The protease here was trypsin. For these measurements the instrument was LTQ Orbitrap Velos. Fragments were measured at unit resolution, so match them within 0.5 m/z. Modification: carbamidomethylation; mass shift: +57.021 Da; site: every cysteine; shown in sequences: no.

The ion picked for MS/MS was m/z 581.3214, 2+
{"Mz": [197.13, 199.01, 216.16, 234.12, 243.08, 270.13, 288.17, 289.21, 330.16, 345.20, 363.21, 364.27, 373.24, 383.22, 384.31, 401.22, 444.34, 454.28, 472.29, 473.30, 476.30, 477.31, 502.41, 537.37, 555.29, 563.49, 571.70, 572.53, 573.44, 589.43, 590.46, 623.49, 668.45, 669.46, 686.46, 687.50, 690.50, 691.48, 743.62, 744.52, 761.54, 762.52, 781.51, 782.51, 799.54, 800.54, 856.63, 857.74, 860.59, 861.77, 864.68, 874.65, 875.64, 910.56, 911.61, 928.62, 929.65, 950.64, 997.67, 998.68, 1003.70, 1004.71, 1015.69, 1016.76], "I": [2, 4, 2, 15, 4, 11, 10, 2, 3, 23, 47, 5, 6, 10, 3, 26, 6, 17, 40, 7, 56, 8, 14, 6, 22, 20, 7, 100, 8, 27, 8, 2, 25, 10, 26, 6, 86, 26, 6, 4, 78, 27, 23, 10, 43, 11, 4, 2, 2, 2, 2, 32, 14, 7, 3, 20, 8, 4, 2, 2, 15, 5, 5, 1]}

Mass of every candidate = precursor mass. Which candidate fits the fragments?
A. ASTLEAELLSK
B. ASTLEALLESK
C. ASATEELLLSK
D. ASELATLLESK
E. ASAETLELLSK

D: ASELATLLESK. Matched fragment ions of the b and y series: 8 for A, 12 for B, 7 for C, 17 for D and 7 for E.

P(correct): 0.99
Peak identities:
- y2, 234.12
- y3, 363.21
- y4, 476.30
- y5, 589.43
- y6, 690.50
- y7, 761.54
- y8, 874.65
- y9, 1003.70
- y9 2+, 502.41
- b3, 288.17
- b4, 401.22
- b5, 472.29
- b7, 686.46
- b8, 799.54
- b9, 928.62
- b10, 1015.69
- y2-H2O, 216.16
- y3-H2O, 345.20
- y7-H2O, 743.62
- y8-H2O, 856.63
- b3-H2O, 270.13
- b4-H2O, 383.22
- b5-H2O, 454.28
- b6-H2O, 555.29
- b7-H2O, 668.45
- b8-H2O, 781.51
- b9-H2O, 910.56
- b10-H2O, 997.67
- a4, 373.24
- a5, 444.34
- p-H2O 2+, 572.53
- y3 M+1, 364.27
- b4-H2O M+1, 384.31
- b5 M+1, 473.30
- y4 M+1, 477.31
- y5 M+1, 590.46
- b7-H2O M+1, 669.46
- b7 M+1, 687.50
- y6 M+1, 691.48
- y7 M+1, 762.52
- b8-H2O M+1, 782.51
- b8 M+1, 800.54
- y8-H2O M+1, 857.74
- y8 M+1, 875.64
- b9-H2O M+1, 911.61
- b9 M+1, 929.65
- y9 M+1, 1004.71
- b10 M+1, 1016.76